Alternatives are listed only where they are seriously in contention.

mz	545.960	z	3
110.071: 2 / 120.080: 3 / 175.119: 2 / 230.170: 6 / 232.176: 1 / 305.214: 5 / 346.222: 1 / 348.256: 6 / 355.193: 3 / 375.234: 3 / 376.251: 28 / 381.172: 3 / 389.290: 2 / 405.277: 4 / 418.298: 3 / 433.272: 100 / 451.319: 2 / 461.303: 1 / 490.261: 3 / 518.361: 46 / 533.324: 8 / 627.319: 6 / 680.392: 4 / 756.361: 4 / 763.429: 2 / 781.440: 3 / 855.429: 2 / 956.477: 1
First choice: (+304.21)-LDFTVEHDSLR
Reliability: 0.99
Lower-ranked matches: nothing close
Modified residues: a TMTpro tag on the N-terminus
Elemental formula: C66[13C]7H115N17[15N]2O23
Theoretical neutral mass: 1634.8589 Da
Share of listed intensity explained: 20%
Backbone bonds with an ion: 9 of 10
Ion assignments:
* 533.32 = b2
* 627.32 = y5
* 305.21 = intact tag
* 756.36 = y6
* 680.39 = b3
* 375.23 = y3
* 490.26 = y4
* 418.30 = b1
* 120.08 = imm. F
* 781.44 = b4
* 763.43 = b4-18
* 110.07 = imm. H
* 175.12 = y1
* 855.43 = y7
* 956.48 = y8

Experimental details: The biological source of the sample is Mus musculus. Conditions of this sample: material: chondrocytes; extract: total protein (unenriched); fraction: 12. Cleaved with trypsin. Run on Orbitrap Fusion Lumos.